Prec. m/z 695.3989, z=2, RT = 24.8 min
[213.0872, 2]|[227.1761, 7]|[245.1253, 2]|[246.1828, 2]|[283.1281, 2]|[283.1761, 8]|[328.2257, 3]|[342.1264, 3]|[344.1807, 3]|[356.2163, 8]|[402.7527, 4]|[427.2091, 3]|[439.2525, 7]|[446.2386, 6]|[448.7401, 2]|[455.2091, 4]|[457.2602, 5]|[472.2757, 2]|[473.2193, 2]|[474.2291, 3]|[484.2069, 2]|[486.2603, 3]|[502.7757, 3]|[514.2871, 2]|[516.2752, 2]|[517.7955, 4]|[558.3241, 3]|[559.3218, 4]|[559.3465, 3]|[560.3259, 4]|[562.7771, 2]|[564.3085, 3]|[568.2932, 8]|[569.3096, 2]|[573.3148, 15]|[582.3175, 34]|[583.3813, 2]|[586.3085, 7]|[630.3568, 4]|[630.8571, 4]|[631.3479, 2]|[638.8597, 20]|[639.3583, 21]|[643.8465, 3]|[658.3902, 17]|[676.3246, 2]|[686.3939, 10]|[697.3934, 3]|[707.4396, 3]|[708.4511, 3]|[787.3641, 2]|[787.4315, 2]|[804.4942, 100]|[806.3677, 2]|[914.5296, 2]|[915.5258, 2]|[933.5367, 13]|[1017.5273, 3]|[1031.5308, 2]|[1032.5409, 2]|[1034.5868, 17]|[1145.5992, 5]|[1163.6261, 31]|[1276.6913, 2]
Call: IIETEPGKYLVK, probability 99%
Calculated monoisotopic mass: 1388.7915 Da; Precursor error: -5.9 ppm; Explained intensity: 85%; Cleavages seen: 8 of 11; From protein: Ribonuclease R (rnr, A0AAC9D122); Location: 64-75; Neutral mass: 1388.783 Da; Residues the ladder does not order: G7-Y9, V11-K12
Peaks accounted for: 804.4942: y7, 582.3175: y10^2, 1163.6261: y10, 639.3583: y11^2 M+1, 638.8597: y11^2, 658.3902: int. PGKYLV, 1034.5868: y9, 573.3148: y10-18^2, 933.5367: y8, 686.3939: precursor-18^2, 356.2163: b3, 283.1761: int. PGK, 568.2932: b5-18, 586.3085: b5, 227.1761: b2, 439.2525: b4-18, 446.2386: int. PGKY, 1145.5992: y10-18, 457.2602: b4, 517.7955: y9^2, 630.8571: y11-17^2 M+1, 559.3218: int. PGKYL, 630.3568: y11-17^2, 402.7527: y7^2, 328.2257: a3, 344.1807: int. IET, 707.4396: y6, 564.3085: b10-17^2, 915.5258: y8-18, 246.1828: y2, 516.2752: b9^2, 1276.6913: y11, 1031.5308: b9, 1032.5409: b9 M+1, 473.2193: int. IETE

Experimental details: The specimen is from Flavobacterium sp. F52. The sample: material: whole cells; medium: minimal A medium with glucose. The peptides result from digestion with trypsin. Spectrometer: Orbitrap Fusion.